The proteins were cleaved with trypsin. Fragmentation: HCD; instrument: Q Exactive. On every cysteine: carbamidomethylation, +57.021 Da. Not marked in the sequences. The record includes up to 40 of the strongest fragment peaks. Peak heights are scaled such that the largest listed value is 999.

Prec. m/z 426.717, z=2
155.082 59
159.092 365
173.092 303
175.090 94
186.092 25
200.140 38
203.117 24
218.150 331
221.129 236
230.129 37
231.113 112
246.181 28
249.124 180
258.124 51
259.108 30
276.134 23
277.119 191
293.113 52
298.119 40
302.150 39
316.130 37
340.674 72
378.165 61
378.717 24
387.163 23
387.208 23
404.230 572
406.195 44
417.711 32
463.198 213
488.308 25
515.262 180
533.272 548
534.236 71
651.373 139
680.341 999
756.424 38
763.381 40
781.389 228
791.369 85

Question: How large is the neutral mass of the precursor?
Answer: It comes to 851.419 Da, via (m/z − 1.00728) × 2.

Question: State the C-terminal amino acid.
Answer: K = lysine.

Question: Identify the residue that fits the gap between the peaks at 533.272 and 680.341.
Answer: The peaks are 147.069 apart, matching phenylalanine (F) with residue mass 147.068.

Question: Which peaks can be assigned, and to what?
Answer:
218.15 → y2 +AK
404.23 → y3 +W
533.27 → y4 +E
680.34 → y5 +F
340.67 → y5++
781.39 → y6 +T
173.09 → b2 +AT
200.14 → y2-H2O
387.21 → y3-NH3
515.26 → y4-H2O
763.38 → y6-H2O
155.08 → b2-H2O
302.15 → b3-H2O
417.71 → precursor-H2O++
221.13 → internal-TF-CO
230.13 → internal-WA-CO
231.11 → internal-TF-H2O
249.12 → internal-TF
258.12 → internal-WA
259.11 → internal-FE-H2O
277.12 → internal-FE
298.12 → internal-EW-H2O
316.13 → internal-EW
378.17 → internal-TFE
463.20 → internal-FEW
534.24 → internal-FEWA
159.09 → immonium W

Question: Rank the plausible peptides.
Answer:
1) ATFEWAK (high)